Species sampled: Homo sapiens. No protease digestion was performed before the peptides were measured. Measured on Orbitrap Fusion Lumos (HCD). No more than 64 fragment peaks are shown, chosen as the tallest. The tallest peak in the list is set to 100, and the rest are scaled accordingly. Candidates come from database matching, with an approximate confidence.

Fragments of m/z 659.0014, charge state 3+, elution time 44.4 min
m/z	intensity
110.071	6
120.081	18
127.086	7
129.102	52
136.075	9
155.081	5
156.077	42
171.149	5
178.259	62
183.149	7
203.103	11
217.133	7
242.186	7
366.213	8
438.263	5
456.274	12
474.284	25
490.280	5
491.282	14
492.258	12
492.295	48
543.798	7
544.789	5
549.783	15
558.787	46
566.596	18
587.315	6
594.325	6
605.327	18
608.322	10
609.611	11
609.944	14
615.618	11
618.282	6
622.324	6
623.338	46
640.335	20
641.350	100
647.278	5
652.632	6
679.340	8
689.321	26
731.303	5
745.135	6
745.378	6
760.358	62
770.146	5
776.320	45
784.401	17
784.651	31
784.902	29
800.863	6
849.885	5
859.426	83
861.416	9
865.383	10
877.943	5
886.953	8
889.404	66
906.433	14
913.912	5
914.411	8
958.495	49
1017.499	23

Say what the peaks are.
136.075 is imm(Y); 203.103 is y2; 543.798 is y11++; 549.783 is b9-H2O++; 558.787 is b9++; 608.322 is b10++; 618.282 is y6; 647.278 is b5; 689.321 is y7; 760.358 is y8; 776.320 is b6; 859.426 is y9; 877.943 is b16-H2O++; 886.953 is b16++; 889.404 is b7; 958.495 is y10; 1017.499 is b8

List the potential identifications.
(-17.03)-QRESYELKVVAADRGSPS
Assignment confidence: secure
Other contenders: none close

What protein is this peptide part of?
Protocadherin-1 (PCDH1, Q08174), residues 574 to 591.

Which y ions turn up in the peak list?
y2, y6, y7, y8, y9, y10 and y11.

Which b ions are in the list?
b5, b6, b7, b8, b9, b10 and b16.